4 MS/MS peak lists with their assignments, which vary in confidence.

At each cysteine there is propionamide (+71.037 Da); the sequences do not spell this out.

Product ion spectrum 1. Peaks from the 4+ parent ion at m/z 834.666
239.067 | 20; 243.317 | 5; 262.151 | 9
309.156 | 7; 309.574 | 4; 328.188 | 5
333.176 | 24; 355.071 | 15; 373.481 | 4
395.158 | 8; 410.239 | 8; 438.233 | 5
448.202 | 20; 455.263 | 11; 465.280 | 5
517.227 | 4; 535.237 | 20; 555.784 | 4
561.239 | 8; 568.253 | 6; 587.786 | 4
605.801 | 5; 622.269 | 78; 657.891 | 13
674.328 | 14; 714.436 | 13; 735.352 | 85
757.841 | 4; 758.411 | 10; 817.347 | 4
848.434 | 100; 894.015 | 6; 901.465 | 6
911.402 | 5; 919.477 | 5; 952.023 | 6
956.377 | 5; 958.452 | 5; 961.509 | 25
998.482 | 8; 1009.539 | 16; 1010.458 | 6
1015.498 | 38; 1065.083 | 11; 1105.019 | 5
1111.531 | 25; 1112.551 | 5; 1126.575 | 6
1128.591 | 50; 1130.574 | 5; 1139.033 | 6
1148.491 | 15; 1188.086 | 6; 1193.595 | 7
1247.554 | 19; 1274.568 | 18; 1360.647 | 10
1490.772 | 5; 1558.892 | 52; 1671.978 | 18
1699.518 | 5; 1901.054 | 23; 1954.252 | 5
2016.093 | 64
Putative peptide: LGGLNPYWNIPDEYKNAN[Deamidated]TNVIILSSN[Deamidated]GEK
Posterior probability: 30%
Not ruled out: LGGLNPYWNIPDEYKN[Deamidated]ANTNVIILSSN[Deamidated]GEK (confidence 30%); LGGLNPYWNIPDEYKNANTN[Deamidated]VIILSSN[Deamidated]GEK (confidence 20%); anything else (confidence 20%)
Observed mass: 3334.635 Da
Identified fragments (top candidate):
y8: 848.434
y7: 735.352
y6: 622.269
b10: 1128.591
b9: 1015.498
y9: 961.509
y3: 333.176
y5: 535.237
y4: 448.202
internal PYWNI: 674.328
b5: 455.263
y18++: 998.482
b21++: 1188.086
b8: 901.465
prec+++: 1112.551
b5-NH3: 438.233
y5-H2O: 517.227

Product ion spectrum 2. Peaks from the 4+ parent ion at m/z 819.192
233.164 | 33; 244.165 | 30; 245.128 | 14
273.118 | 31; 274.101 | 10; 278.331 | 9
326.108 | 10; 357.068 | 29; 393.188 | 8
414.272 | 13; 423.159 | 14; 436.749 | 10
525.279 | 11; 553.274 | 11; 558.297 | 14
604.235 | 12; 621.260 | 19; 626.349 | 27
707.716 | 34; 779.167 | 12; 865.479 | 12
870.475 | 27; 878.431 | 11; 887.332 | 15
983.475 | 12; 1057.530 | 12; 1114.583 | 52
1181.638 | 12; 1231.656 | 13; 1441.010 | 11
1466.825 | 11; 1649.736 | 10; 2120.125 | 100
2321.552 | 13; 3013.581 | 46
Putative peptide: IFPNNNLVEIPASHPIFQKPFPFPN[Deamidated]GLPK
Posterior probability: 90%
Mods: deamidation on N25; Cleavages seen: 8 of 28; Observed mass: 3272.739 Da
Identified fragments:
y19: 2120.125
y10: 1114.583
y27: 3013.581
a2: 233.164
y2: 244.165
y6: 626.349
y8: 870.475
internal FP: 245.128
y4: 414.272
y21++: 1181.638
internal PNNNL: 553.274
internal PASH: 393.188

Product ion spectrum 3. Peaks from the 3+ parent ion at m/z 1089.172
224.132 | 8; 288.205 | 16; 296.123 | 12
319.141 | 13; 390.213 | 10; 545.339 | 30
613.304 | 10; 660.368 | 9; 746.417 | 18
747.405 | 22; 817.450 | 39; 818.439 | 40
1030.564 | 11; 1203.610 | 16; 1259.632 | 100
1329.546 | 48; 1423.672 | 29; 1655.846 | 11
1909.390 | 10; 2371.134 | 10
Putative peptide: FGNVGSYNM[Oxidation]DLDPTLTTYGGDNVASN[Deamidated]SGILR
Posterior probability: 70%
Not ruled out: anything else (confidence 30%)
Observed mass: 3264.494 Da
Identified fragments:
b12: 1329.546
y8: 818.439
y5: 545.339
y14: 1423.672
y7: 747.405
y12: 1203.610
y2: 288.205
b3: 319.141
y6: 660.368

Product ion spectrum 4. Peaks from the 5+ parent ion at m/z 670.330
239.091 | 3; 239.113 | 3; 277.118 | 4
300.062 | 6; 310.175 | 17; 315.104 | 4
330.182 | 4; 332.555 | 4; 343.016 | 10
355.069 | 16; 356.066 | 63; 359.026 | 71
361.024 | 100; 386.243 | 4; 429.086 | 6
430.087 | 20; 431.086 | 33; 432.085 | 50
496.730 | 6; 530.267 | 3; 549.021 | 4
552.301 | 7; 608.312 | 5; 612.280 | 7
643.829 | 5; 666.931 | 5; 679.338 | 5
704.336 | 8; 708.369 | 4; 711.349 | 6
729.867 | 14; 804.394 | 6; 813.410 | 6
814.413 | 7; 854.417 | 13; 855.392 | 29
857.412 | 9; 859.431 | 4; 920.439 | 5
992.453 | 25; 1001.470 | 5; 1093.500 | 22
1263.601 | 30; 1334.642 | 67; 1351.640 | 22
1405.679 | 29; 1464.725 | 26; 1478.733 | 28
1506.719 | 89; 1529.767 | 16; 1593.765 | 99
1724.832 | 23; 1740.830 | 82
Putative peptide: DPNEKRDHM[Oxidation]VLLEFVTAAGITHGMDELYK selected as M+2
Posterior probability: 90%
Mods: oxidation on M9; Cleavages seen: 13 of 28; Observed mass: 3346.614 Da (M+2 peak)
Identified fragments:
b13: 1593.765
y14: 1506.719
b14: 1740.830
y12: 1334.642
y11: 1263.601
y13: 1405.679
b7: 855.392
b12: 1464.725
b8: 992.453
b11: 1351.640
y9: 1093.500
y2: 310.175
b13-CH4SO: 1529.767
y4: 552.301
b8++: 496.730
internal EF: 277.118
internal TH: 239.113

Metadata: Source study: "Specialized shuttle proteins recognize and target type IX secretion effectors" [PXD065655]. Sample source (organism): Flavobacterium johnsoniae. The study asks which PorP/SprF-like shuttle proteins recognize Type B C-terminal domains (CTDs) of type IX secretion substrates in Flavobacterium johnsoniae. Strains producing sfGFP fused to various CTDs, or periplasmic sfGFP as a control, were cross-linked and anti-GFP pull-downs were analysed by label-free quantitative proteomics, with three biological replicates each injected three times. Sample details: strain: CJ1827 (streptomycin-resistant derivative of ATCC 17061); material: cell lysate; medium: Casitone Yeast Extract (CYE); extract: anti-GFP co-immunoprecipitation after DSSO cross-linking. Cleaved with trypsin. The mass spectrometer was Q Exactive Plus. Fragment m/z values are singly charged equivalents where a charge could be assigned, and as recorded otherwise.